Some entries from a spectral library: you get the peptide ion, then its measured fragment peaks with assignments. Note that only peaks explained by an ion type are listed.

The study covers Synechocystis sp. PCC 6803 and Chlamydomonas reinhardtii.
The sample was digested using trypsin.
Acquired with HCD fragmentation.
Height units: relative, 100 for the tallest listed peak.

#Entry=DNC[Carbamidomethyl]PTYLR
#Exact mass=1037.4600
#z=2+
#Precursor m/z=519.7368
MZ	int [%]	Annotation
649.365	100	y5
230.077	47	b2
133.043	31	immonium C(cam)
552.312	25	y4
175.118	18	y1
809.395	17	y6
Match confidence: 98%

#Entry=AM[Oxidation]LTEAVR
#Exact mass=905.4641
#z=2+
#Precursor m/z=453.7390
MZ	int [%]	Annotation
688.396	100	y6
575.313	59	y5
219.079	35	b2
155.081	25	b2-CH4SO
474.268	15	y4
345.224	14	y3
Match confidence: 99%

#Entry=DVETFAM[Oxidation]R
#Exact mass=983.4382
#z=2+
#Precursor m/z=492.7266
MZ	int [%]	Annotation
187.107	100	a2
706.350	51	y6-CH4SO
770.348	28	y6
577.308	27	y5-CH4SO
215.102	25	b2
641.307	24	y5
540.259	14	y4
476.261	13	y4-CH4SO
393.190	10	y3
120.081	8	immonium F
329.193	8	y3-CH4SO
752.335	7	y6-H2O
175.119	7	y1
344.145	5	b3
Match confidence: 99%

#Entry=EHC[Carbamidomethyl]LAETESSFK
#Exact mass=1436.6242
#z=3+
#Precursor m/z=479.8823
MZ	int [%]	Annotation
468.246	100	y4
147.112	93	y1
129.102	87	y1-H2O
540.222	78	b4
698.330	60	y6
294.181	57	y2
427.139	56	b3
809.366	52	y7-H2O
522.210	50	b4-H2O
597.283	48	y5
267.109	46	b2
611.257	45	b5
381.214	45	y3
120.081	44	immonium F
130.086	43	y1-NH3
593.251	32	b5-H2O
Match confidence: 99%

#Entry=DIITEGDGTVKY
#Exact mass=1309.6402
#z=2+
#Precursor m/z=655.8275
MZ	int [%]	Annotation
201.123	100	a2
969.447	48	y9
229.118	38	b2
1082.535	28	y10
868.407	20	y8
739.359	20	y7
310.175	16	y2
215.139	12	internal-IT
567.312	9	y5
187.143	6	internal-IT-CO
682.341	6	y6
Match confidence: 99%